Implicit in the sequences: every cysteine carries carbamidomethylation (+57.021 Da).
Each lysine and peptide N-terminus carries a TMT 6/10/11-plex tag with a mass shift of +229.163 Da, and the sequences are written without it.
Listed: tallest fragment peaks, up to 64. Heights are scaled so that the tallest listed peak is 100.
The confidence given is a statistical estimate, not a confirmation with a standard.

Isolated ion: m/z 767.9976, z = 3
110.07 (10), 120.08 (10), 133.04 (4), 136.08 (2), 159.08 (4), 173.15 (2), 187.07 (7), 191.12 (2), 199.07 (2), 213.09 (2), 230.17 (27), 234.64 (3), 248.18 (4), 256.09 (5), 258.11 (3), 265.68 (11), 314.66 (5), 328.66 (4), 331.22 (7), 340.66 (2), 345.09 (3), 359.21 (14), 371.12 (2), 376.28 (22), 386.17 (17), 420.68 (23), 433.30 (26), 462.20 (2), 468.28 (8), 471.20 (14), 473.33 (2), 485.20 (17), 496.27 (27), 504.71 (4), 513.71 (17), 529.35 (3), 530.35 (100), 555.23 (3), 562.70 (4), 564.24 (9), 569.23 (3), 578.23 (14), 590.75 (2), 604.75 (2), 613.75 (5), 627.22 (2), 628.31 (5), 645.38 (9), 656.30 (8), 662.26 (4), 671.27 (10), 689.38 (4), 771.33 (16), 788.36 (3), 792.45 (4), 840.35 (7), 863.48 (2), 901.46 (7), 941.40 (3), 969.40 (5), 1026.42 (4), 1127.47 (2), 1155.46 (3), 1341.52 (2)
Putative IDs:
* EHCDS(ph)EGEADAFDPGK	99%
Modified residues: phosphorylation on S5
Molecular formula: C87[13C]8H143N22[15N]2O38PS
Calculated mass: 2300.9663 Da
Species: Mus musculus
Order taken from the database: S5-G7, A9-D10
Ion assignments:
imm H: 110.07
imm F: 120.08
imm C(cam): 133.04
int(EG-CO): 159.08
int(EG): 187.07
int(DP): 213.09
cleaved tag: 230.17
int(GEA): 258.11
y3²⁺: 265.68
b3²⁺: 328.66
a1: 331.22
b1: 359.21
y1: 376.28
b4²⁺: 386.17
b5-H3PO4²⁺: 420.68
y2: 433.30
a2: 468.28
b6-H3PO4²⁺: 485.20
b2: 496.27
b7-H3PO4²⁺: 513.71
y3: 530.35
b7²⁺: 562.70
b8-H3PO4²⁺: 578.23
b9-H3PO4²⁺: 613.75
b8²⁺: 627.22
a3: 628.31
y4: 645.38
b3: 656.30
b10-H3PO4²⁺: 671.27
b4: 771.33
y5: 792.45
b5-H3PO4: 840.35
y6: 863.48
b6-H3PO4: 969.40
b7-H3PO4: 1026.42
b8-H3PO4: 1155.46
b10-H3PO4: 1341.52

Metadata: The sample derives from Mus musculus. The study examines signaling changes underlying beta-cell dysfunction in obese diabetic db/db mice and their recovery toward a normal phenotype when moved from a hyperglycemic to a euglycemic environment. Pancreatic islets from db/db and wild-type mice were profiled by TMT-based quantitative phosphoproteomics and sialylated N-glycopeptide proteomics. Recorded for this sample: strain: C57BL/6J; material: pancreatic islets.